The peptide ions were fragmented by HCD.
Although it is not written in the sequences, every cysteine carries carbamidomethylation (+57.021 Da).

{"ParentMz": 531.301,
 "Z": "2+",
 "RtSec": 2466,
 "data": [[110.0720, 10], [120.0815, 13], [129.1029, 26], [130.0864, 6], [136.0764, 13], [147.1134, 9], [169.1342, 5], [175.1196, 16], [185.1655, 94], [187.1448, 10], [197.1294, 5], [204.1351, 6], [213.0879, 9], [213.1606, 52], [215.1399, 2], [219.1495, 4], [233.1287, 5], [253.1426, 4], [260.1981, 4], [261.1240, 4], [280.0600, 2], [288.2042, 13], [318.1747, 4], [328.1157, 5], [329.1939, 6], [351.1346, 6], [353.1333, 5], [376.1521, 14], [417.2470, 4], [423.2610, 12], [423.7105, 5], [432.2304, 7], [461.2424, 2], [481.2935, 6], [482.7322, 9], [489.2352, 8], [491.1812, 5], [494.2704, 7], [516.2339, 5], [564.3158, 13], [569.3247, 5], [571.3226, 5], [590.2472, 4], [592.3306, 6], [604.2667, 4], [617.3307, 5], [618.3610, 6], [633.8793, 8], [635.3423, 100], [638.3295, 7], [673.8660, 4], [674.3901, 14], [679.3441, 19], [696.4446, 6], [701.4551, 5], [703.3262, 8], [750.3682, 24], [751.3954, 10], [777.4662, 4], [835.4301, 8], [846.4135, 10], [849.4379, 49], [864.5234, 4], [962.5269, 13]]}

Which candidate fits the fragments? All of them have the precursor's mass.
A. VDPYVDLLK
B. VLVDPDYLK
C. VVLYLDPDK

B, VLVDPDYLK.

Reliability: almost certain, 99%
Fragment annotation: 129.1029 [y1-H2O], 130.0864 [y1-NH3], 136.0764 [imm(Y)], 147.1134 [y1], 185.1655 [a2], 213.0879 [internal DP], 213.1606 [b2], 260.1981 [y2], 318.1747 [y5^2], 328.1157 [internal DPD], 376.1521 [internal PDY], 423.2610 [y3], 489.2352 [internal PDYL], 491.1812 [internal DPDY], 617.3307 [y5-H2O], 635.3423 [y5], 750.3682 [y6], 849.4379 [y7], 962.5269 [y8]